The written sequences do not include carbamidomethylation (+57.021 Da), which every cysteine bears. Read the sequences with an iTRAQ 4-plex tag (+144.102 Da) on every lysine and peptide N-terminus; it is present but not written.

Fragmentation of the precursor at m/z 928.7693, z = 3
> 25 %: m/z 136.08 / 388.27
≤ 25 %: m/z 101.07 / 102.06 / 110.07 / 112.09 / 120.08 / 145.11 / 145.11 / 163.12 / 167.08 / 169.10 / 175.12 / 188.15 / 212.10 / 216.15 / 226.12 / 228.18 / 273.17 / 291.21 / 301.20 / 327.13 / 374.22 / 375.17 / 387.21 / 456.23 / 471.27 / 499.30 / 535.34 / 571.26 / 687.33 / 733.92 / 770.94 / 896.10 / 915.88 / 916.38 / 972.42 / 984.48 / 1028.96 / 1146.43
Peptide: AGNS[+79.9663]DSEEDDANERVDLILEPK, 85%; else AGNSDS[+79.9663]EEDDANERVDLILEPK, 15%
The site of the modification is ambiguous.
Chemical formula: C106[13C]6H183N30[15N]2O48P
Share of listed intensity explained: 59%
Taxon: Mus musculus
Stretches of unproven order: S4-D10, A11-E20
Peak assignments for the first candidate: imm E = 102.06, imm R-NH3 = 112.09, cleaved tag = 145.11, a1 = 188.15, b1 = 216.15, b2 = 273.17, y1 = 291.21, b3 = 387.21, y2 = 388.27, b4-H3PO4 = 456.23, y3-H2O = 499.30, b5-H3PO4 = 571.26, y12 2+ = 770.94, prec-H3PO4 3+ = 896.10, b16-H3PO4 2+ = 915.88, b8-H3PO4 = 916.38, b17-H3PO4 2+ = 972.42, b18-H3PO4 2+ = 1028.96, b10-H3PO4 = 1146.43

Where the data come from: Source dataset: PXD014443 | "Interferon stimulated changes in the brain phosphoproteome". This sample is of Mus musculus origin. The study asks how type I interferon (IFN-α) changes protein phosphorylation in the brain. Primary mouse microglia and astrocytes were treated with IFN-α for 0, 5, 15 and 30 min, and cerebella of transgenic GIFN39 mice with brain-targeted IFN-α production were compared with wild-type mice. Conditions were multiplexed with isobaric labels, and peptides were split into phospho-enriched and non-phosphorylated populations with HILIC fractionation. Sample details: material: primary astrocytes; extract: singly phosphorylated peptides; fraction: 2. Digestion: trypsin. Which instrument? Q Exactive.